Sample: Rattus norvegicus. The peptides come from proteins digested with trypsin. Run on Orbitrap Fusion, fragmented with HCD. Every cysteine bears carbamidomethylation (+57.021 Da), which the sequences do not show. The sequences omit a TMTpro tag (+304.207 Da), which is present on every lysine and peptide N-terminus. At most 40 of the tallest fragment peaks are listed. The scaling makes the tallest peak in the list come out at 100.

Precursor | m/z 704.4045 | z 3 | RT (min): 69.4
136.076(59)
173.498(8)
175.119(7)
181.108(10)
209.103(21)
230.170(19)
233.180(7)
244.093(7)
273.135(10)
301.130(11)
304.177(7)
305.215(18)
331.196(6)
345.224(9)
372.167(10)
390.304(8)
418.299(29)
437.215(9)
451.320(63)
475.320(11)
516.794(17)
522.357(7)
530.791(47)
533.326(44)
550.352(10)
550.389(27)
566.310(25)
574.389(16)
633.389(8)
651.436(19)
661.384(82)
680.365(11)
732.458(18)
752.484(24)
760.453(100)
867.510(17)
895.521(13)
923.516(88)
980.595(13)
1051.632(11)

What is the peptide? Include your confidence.
IDQVYHALDTTVK
Conf.: 0.99

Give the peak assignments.
760.453 is b4, 923.516 is b5, 661.384 is b3, 451.320 is y1, 136.076 is imm Y, 530.791 is b6 2+, 533.326 is b2, 418.299 is b1, 550.389 is y2, 566.310 is b7 2+, 752.484 is y4, 209.103 is internal HA, 651.436 is y3, 732.458 is a4, 305.215 is intact tag, 867.510 is y5, 895.521 is a5, 980.595 is y6, 1051.632 is y7, 301.130 is internal YH, 680.365 is b9 2+, 273.135 is internal YH-CO, 181.108 is internal HA-CO, 372.167 is internal YHA, 437.215 is internal HALD, 633.389 is a3, 390.304 is a1, 244.093 is internal DQ

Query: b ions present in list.
b1, b2, b3, b4, b5, b6, b7 and b9.